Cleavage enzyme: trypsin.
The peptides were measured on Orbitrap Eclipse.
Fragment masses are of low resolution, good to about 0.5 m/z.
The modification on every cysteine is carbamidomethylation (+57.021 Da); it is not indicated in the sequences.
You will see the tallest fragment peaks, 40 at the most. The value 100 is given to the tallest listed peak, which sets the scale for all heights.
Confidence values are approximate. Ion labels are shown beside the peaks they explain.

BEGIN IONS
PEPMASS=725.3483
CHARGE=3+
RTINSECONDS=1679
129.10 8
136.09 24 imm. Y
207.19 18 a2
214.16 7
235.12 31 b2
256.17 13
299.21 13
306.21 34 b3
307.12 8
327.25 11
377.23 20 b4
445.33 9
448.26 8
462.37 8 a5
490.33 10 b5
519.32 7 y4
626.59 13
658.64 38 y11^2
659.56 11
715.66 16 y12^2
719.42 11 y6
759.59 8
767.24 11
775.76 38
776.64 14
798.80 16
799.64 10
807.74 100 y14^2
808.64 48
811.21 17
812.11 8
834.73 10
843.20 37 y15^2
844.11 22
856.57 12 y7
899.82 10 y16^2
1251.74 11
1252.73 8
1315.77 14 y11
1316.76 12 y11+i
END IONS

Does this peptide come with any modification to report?
Yes. The peptide carries the following: oxidation on M13.

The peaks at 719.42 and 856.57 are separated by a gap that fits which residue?
The two peaks differ by 137.15; this matches histidine (H), residue mass 137.06.

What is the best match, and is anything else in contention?
YAAALAPSNPNTM[Oxidation]HTVQSER - 99%

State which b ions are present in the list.
b2, b3, b4 and b5.

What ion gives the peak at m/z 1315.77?
The ion y11 gives the peak at m/z 1315.77; it corresponds to the last 11 residues (PNTMHTVQSER), charge 1+.

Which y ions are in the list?
y4, y6, y7, y11, y12, y14, y15 and y16.